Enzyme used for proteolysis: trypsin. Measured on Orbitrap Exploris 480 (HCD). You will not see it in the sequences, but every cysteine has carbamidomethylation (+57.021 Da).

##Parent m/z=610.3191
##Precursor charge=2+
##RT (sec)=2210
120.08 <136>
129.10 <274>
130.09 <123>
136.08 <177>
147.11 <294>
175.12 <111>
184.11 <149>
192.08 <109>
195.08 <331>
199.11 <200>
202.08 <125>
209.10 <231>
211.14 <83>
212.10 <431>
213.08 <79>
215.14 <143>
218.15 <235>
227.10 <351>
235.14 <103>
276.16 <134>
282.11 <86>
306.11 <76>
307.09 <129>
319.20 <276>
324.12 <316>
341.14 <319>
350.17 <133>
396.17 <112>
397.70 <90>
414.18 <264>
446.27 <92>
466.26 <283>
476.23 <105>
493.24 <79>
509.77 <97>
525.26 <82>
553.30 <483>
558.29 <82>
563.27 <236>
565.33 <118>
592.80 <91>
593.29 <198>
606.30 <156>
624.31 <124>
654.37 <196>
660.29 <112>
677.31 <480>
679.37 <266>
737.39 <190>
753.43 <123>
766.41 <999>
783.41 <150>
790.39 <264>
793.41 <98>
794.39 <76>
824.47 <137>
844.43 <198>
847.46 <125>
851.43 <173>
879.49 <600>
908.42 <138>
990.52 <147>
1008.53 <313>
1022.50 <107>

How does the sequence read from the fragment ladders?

With m/z 610.3191 and charge 2+, the precursor has a neutral mass of 1218.624 Da.

y ions, from the C-terminus, starting at water plus a proton (19.018):
y1 147.11: +128.09 = K
y2 218.15: +71.04 = A
y3 319.20: +101.05 = T
y4 466.26: +147.06 = F
y5 565.33: +99.07 = V
y6 679.37: +114.04 = N
y7 766.41: +87.04 = S
y8 879.49: +113.08 = L/I
y9 1008.53: +129.04 = E
From the last y ion to the intact peptide (MH+): 211.10 = perhaps N + P (order unknown)

The b ions, taken from the N-terminus, build up from a proton (1.007):
b2 212.10: +211.09 = perhaps N + P (order unknown)
b3 341.14: +129.04 = E

Reading, N- to C-terminus: (211.09 Da)ELSNVFTAK (unresolved stretches are given as masses). Mass does not tell L from I, so L stands for either.

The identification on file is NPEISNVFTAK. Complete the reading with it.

211.09 = NP (calculated 211.096)
Whole peptide: calculated 1218.624 Da, measured 1218.624.

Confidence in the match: 99%
Marked peaks:
766.41: y7
879.49: y8
553.30: y10 2+
212.10: b2
227.10: int. PE
195.08: b2-NH3
341.14: b3
324.12: b3-NH3
1008.53: y9
147.11: y1
466.26: y4
319.20: y3
129.10: y1-H2O
679.37: y6
218.15: y2
199.11: int. PE-CO
184.11: a2
990.52: y9-H2O
120.08: immonium F
202.08: int. SN
130.09: y1-NH3
565.33: y5